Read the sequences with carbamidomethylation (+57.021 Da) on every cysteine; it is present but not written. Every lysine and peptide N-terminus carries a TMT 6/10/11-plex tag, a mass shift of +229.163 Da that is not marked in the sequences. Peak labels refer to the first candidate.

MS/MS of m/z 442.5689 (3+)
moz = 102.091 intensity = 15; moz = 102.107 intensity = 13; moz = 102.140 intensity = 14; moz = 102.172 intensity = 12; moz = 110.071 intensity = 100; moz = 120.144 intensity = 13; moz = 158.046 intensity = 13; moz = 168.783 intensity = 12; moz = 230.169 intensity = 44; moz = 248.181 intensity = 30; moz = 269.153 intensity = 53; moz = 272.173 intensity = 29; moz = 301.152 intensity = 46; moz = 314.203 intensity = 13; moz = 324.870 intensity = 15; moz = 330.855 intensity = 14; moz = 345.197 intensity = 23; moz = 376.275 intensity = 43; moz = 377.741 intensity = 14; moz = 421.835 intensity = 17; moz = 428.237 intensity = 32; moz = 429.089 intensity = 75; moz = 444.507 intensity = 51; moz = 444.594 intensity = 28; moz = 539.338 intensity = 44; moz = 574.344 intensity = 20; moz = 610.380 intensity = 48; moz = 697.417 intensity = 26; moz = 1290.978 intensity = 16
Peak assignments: {"110.071": "H immonium", "230.169": "cleaved tag", "345.197": "b1", "376.275": "y1", "428.237": "b2-CH4SO", "539.338": "y2", "610.380": "y3", "697.417": "y4"}
Peptide call: DM(+15.99)HSAYK
How sure: 99%
Cleavages seen: 5 of 6; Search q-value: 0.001; Source protein: U1 small nuclear ribonucleoprotein 70 kDa (Snrnp70, F7FIU1); Residues: 156-162; Measured neutral mass: 1324.685 Da

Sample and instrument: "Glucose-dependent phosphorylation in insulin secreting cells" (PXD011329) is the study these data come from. The analysed material came from Rattus norvegicus. The study asks how glucose stimulation changes protein phosphorylation and kinase activity over time in insulin-secreting rat beta-cells. INS-1E cells were exposed to high glucose (16.7 mM) or kept at low glucose (2.5 mM) for 5, 30 and 60 min. Samples were TMT10plex-multiplexed, so each run holds several conditions, and both phospho-enriched and non-enriched fractions were analysed. Peptides were generated by digestion with trypsin. Spectra were acquired on LTQ Orbitrap Elite.